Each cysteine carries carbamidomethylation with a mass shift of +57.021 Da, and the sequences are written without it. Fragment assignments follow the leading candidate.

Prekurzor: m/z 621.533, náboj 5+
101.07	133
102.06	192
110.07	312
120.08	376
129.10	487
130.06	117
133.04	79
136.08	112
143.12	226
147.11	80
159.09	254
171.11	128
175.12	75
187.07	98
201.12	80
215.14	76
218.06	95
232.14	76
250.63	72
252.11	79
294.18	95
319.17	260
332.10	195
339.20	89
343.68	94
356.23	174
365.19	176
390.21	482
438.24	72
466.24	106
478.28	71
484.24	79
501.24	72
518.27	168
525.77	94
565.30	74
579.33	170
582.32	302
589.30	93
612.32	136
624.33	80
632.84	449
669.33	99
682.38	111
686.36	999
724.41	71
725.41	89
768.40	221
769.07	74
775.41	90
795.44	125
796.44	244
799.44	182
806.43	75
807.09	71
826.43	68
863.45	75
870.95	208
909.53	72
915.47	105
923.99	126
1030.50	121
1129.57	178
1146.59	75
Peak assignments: y1 +R = 175.12 | y2 +G = 232.14 | y3 +S = 319.17 | y4 +A = 390.21 | y5 +Q = 518.27 | y6 +A = 589.30 | y7 +P = 686.36 | y7^2 = 343.68 | y8 +L = 799.44 | y10^2 +NH = 525.77 | y12^2 +TL = 632.84 | y13^2 +V = 682.38 | y15^2 +GE = 775.41 | y18^2 +PTV = 923.99 | b3 +KLN = 356.23 | b5 +PE = 582.32 | b6 +W = 768.40 | b7 +F = 915.47 | b8 +D = 1030.50 | b9 +V = 1129.57 | b14^2 = 806.43 | b15^2 +E = 870.95 | b20^3 = 769.07 | y5-NH3 = 501.24 | y5-H2O^2 = 250.63 | y7-NH3 = 669.33 | y11-NH3 = 1146.59 | y12-NH3^2 = 624.33 | b3-NH3 = 339.20 | b5-NH3 = 565.30 | int GE = 187.07 | int TV = 201.12 | int TL = 215.14 | int NH = 252.11 | int LNH = 365.19 | int TLNH = 466.24 | int LNHL = 478.28 | int PTVGE = 484.24 | Q immonium = 101.07 | E immonium = 102.06 | H immonium = 110.07 | F immonium = 120.08 | W immonium = 159.09
Proposed peptides:
* KLNPEWFDVKPTVGEVTLNHLPAQASGR: 0.99
Modifications: none; Elemental formula: C140H219N39O41; Calculated monoisotopic mass: 3102.6251 Da; Intensity explained: 72%; Bond coverage: 20 of 27; From protein: Spermatogenesis-associated protein 4 (SPATA4, Q8NEY3); Protein positions: 226-253; Taxon: Homo sapiens; Observed mass: 3102.629 Da

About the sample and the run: The sample originates from Homo sapiens. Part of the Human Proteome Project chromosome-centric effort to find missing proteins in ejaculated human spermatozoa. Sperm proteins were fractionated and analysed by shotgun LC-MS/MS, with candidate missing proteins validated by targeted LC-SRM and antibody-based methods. Conditions of this sample: material: ejaculated spermatozoa. The proteins were cleaved with trypsin. Fragmentation technique: HCD.